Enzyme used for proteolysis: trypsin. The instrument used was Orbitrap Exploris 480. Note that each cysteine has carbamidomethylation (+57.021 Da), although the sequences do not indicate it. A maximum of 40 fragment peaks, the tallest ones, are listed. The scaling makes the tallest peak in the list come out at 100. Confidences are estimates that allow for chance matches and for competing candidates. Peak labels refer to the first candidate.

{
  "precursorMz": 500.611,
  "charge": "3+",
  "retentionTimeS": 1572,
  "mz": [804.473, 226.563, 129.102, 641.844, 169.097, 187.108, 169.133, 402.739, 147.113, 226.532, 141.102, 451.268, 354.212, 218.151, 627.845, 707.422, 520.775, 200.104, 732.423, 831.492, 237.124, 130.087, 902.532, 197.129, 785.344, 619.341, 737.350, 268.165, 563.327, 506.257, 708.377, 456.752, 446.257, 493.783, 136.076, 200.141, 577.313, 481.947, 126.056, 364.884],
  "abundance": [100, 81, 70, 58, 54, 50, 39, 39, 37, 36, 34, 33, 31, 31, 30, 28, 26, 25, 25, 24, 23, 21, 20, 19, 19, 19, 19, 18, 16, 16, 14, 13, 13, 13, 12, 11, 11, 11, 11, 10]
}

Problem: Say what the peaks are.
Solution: [(147.113, "y1"), (218.151, "y2"), (493.783, "y8^2+"), (456.752, "b7^2+"), (520.775, "b8^2+"), (577.313, "b9^2+"), (641.844, "b10^2+"), (129.102, "y1-H2O"), (130.087, "y1-NH3"), (200.141, "y2-H2O")]

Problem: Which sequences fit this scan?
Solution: RLDEERLQLEAK
ID confidence: secure